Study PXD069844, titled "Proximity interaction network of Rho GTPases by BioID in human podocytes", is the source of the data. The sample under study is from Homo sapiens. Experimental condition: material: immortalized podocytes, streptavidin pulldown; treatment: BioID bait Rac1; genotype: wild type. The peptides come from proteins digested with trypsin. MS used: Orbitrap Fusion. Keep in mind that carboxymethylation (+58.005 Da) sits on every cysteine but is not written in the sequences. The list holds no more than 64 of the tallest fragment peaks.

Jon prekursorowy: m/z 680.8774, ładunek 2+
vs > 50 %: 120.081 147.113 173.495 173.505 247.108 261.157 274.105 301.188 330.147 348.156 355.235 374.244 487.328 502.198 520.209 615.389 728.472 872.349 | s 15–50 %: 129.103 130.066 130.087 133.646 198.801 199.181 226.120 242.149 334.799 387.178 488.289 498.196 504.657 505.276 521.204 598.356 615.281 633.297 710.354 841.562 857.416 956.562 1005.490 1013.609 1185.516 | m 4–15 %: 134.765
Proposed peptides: {"[+27.9949]-FATGDIIQIINK": "highly likely"}
PTMs: formylation on the N-terminus
Chemical formula: C62H101N15O19
Theoretical neutral mass: 1359.7398 Da
Explained intensity: 63%
From protein: 55 kDa erythrocyte membrane protein (MPP1, Q00013)
Species: Homo sapiens
Order taken from the database: F1-A2
Annotated peaks:
120.081,imm F
129.103,y1-H2O
130.087,y1-NH3
147.113,y1
247.108,b2
261.157,y2
274.105,TGD internal
330.147,b3-H2O
348.156,b3
355.235,IIQ internal
374.244,y3
487.328,y4
502.198,b5-H2O
520.209,b5
598.356,y5-NH3
615.281,b6-H2O
615.389,y5
633.297,b6
728.472,y6
841.562,y7
857.416,b8-NH3
956.562,y8
1013.609,y9